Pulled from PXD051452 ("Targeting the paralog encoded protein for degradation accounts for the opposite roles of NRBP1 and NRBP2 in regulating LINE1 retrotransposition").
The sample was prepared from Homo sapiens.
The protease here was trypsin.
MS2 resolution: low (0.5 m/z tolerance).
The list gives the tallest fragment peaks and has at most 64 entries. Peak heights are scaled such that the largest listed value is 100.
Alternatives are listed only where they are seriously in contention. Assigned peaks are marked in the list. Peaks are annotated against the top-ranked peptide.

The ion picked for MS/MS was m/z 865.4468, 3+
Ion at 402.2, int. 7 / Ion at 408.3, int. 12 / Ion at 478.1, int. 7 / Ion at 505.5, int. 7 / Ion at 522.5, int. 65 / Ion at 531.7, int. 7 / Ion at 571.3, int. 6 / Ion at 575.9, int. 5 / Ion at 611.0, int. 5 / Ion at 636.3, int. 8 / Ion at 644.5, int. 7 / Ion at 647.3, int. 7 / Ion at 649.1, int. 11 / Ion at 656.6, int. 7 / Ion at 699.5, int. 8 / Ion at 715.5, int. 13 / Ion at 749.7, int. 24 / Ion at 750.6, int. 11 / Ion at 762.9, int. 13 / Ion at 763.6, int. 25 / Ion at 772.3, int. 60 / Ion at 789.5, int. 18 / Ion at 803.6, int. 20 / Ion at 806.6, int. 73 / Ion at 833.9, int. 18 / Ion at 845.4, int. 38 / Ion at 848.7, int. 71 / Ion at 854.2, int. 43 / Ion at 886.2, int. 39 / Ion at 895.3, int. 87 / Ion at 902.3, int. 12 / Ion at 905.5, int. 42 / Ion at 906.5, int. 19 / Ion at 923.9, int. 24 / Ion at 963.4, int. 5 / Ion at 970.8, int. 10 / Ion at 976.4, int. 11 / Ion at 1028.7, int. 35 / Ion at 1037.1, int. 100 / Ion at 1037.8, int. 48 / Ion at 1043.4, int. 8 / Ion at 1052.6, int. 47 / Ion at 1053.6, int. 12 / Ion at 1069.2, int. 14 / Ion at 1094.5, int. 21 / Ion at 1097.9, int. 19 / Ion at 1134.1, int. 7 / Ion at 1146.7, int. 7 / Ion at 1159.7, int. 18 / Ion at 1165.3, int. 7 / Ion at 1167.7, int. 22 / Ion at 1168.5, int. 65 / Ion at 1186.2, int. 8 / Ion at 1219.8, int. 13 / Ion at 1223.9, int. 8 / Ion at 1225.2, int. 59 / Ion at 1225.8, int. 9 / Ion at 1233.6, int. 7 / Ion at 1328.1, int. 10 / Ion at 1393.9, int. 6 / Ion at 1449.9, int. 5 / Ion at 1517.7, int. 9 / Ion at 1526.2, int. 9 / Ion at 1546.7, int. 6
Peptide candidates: no confident match
Measured neutral mass: 2593.319 Da